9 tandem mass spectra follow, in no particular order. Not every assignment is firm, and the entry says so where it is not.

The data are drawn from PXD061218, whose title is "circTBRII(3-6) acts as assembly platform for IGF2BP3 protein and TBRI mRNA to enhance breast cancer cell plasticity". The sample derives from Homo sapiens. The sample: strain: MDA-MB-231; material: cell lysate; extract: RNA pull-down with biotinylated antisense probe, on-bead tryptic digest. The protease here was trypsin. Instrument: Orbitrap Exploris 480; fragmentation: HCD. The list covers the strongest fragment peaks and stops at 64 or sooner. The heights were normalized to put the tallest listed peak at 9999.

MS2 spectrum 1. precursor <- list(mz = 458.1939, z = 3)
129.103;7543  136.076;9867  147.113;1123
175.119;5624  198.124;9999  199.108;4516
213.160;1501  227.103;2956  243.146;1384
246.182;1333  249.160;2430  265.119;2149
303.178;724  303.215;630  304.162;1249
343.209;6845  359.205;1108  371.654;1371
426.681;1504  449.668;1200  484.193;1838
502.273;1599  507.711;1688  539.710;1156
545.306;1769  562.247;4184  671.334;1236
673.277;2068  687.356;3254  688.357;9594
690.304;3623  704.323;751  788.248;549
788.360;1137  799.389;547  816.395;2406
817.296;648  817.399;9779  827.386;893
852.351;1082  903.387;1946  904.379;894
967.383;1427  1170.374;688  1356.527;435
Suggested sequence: IYEDGDDDM(+15.99)KR (60%) / other (40%)
Assigned peaks:
175.119: y1
303.215: y2
852.351: y7
426.681: y7++
967.383: y8
484.193: y8++
788.360: y7-CH4SO
903.387: y8-CH4SO
539.710: y9-H2O++
249.160: a2
136.076: Imm-Y

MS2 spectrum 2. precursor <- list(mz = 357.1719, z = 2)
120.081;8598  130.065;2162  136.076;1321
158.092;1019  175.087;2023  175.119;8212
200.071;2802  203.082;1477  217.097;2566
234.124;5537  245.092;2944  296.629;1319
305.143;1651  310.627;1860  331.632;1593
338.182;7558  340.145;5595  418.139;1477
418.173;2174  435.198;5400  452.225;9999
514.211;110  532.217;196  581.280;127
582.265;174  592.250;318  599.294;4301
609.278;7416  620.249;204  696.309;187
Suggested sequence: no confident match

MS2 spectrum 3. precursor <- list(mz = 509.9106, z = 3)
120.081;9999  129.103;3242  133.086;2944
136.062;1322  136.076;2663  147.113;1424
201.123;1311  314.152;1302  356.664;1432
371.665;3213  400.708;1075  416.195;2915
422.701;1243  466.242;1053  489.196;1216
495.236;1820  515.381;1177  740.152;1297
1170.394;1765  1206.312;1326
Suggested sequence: none found

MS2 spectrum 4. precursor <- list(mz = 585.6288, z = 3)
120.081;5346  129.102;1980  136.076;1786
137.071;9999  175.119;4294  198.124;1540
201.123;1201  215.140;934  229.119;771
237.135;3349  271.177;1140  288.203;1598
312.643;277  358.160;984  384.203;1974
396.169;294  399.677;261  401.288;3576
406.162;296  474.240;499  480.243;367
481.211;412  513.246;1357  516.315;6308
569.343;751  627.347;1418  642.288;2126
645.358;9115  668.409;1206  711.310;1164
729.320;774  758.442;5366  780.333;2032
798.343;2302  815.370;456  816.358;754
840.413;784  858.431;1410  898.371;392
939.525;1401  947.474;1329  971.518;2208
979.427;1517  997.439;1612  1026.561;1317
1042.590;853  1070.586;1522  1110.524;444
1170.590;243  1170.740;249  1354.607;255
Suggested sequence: none found

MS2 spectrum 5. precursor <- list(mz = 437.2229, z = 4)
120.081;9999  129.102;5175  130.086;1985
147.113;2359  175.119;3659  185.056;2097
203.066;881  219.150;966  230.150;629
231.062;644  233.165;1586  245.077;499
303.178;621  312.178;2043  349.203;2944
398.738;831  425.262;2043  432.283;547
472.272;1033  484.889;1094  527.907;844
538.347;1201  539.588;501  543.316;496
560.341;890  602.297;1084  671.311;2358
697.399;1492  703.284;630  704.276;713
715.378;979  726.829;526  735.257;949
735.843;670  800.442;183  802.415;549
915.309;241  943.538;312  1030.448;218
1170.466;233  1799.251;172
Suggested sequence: unidentified

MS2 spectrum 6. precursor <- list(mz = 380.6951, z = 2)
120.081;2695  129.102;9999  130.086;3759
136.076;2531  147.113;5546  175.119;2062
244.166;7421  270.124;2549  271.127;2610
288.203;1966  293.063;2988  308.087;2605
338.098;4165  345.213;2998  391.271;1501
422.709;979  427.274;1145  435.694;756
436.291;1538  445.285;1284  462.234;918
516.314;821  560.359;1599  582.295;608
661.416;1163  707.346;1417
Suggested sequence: no peptide assigned

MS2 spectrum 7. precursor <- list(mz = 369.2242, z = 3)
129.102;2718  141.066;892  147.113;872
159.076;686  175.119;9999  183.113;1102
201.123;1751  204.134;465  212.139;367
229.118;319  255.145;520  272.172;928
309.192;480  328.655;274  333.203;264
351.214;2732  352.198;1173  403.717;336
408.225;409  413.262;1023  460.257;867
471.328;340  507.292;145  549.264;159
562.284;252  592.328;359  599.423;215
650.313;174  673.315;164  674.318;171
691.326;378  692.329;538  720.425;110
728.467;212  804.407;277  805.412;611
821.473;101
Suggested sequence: not identified

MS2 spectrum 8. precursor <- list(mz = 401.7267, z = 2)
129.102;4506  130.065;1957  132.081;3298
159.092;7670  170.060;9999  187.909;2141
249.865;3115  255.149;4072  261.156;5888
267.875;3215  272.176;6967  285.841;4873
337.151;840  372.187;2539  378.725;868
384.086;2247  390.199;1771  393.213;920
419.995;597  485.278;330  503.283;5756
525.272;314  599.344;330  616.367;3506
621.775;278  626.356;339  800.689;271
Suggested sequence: no peptide assigned

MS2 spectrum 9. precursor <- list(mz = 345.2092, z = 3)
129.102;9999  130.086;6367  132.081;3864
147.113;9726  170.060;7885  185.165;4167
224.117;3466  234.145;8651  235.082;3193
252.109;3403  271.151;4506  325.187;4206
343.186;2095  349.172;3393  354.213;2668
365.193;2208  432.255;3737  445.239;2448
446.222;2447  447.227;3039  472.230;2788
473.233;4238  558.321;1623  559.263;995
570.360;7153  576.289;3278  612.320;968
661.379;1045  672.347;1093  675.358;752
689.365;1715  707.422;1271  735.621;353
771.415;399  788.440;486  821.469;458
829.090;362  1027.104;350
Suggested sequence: VLNHPNIVK (95%)
Assigned peaks:
147.113: y1
570.360: y5
707.422: y6
354.213: y6++
821.469: y7
675.358: b6
788.440: b7
129.102: y1-H2O
130.086: y1-NH3
771.415: b7-NH3
185.165: a2
325.187: int. PNI
365.193: int. LNH